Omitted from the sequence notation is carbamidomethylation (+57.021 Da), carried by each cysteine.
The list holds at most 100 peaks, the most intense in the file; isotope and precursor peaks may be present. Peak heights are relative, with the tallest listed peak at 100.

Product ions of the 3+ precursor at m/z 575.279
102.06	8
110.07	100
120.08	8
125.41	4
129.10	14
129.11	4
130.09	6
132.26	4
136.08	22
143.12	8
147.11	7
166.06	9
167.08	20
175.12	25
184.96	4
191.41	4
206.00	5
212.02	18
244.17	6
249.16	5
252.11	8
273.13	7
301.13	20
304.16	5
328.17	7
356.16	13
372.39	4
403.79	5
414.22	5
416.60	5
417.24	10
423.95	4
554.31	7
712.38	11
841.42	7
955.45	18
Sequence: (pyro)-QMILYHNESAHLER
P(correct): 99%
Molecular formula: C75H114N22O23S
Theoretical neutral mass: 1722.8148 Da
Neutral mass: 1722.815 Da
Stretches of unproven order: Q1-I3, L4-H6, S9-A10
Identified fragments: y1 (175.12), y2 (304.16), y3 (417.24), y4 (554.31), y6 (712.38), y7 (841.42), y8 (955.45), b3 (356.16), a3 (328.17), int(HN) (252.11), int(YH-CO) (273.13), int(YH) (301.13), int(LYH) (414.22), Imm-E (102.06), Imm-H (110.07), Imm-R (129.11), Imm-Y (136.08)

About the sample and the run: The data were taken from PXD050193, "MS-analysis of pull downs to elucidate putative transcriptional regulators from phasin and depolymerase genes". The origin of the sample is Cupriavidus necator H16. Sample details: strain: Re2058/pCB113 (derived from H16); material: promoter pull-down eluate from crude protein extract; medium: mineral salts medium with canola oil and urea; treatment: promoter DNA pull-down. The sample was digested using trypsin. Acquisition was done on Q Exactive HF. Fragments with a clear isotope pattern were recalculated as singly charged ions.